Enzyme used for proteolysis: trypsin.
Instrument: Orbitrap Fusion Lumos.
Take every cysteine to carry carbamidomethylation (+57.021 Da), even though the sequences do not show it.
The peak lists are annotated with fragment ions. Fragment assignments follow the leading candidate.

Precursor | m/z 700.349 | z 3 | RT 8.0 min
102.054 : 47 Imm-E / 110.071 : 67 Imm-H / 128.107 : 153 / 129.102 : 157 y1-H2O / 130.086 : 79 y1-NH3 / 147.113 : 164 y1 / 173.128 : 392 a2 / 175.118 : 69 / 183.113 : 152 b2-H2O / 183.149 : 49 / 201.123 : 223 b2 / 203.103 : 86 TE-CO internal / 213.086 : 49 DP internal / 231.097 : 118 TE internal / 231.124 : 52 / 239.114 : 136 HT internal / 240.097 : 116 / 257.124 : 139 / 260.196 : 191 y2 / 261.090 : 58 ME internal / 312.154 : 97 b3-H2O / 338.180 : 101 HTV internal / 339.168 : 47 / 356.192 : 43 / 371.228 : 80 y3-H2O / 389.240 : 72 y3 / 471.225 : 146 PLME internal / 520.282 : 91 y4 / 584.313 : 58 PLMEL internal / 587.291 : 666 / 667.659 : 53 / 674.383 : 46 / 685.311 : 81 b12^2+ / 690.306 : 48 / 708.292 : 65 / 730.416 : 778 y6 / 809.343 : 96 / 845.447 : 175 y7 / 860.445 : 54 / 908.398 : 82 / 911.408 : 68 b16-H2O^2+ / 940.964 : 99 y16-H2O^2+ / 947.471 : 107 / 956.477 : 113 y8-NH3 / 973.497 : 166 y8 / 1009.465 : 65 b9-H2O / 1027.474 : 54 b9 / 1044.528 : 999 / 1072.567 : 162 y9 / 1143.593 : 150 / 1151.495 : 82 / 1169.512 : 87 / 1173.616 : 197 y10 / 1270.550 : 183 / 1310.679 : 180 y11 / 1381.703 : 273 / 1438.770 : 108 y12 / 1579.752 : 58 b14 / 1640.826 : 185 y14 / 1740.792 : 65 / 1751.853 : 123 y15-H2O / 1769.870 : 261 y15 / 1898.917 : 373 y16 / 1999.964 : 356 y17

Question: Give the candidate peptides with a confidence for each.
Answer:
  VTEESDKHTVQDPLMELK (confidence 99%)

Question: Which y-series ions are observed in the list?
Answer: y1, y2, y3, y4, y6, y7, y8, y9, y10, y11, y12, y14, y15, y16 and y17.